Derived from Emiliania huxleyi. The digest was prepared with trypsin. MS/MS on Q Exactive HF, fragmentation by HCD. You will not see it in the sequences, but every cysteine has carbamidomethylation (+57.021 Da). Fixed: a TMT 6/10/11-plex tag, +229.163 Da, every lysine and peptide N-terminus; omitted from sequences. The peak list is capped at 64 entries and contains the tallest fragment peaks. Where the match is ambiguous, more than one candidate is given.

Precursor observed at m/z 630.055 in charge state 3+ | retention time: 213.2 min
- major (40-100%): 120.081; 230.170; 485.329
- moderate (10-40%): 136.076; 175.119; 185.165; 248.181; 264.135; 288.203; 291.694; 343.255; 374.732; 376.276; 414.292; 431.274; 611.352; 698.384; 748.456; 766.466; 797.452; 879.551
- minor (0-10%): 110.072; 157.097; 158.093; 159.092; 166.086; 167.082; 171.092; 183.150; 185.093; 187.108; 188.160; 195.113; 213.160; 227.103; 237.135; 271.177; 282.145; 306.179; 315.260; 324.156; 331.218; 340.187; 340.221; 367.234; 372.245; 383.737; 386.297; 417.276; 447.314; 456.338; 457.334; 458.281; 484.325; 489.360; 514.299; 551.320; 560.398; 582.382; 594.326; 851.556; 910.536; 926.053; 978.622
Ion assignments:
175.12  y1 +R
288.20  y2 +L
514.30  y4 +PE
611.35  y5 +P
306.18  y5^2+
698.38  y6 +S
797.45  y7 +V
910.54  y8 +L
343.26  b1 +L
414.29  b2 +A
485.33  b3 +A
582.38  b4 +P
766.47  b6 +PS
879.55  b7 +L
978.62  b8 +V
158.09  y1-17
271.18  y2-17
594.33  y5-17
748.46  b6-18
315.26  a1
386.30  a2
457.33  a3
851.56  a7
157.10  int PS-28
167.08  int PS-18
185.09  int PS
185.17  int LV-28
187.11  int VS
195.11  int PP
213.16  int LV
227.10  int PE
264.14  int PPS-18
282.15  int PPS
324.16  int PPE
340.19  int PEL
230.17  intact tag
Call: LAAPPSLVLVSPPELR
Posterior probability: 99%
PTMs: only the fixed ones
Matched intensity: 67%
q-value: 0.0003
Residues whose order the peaks leave open: P5-S6, P13-E14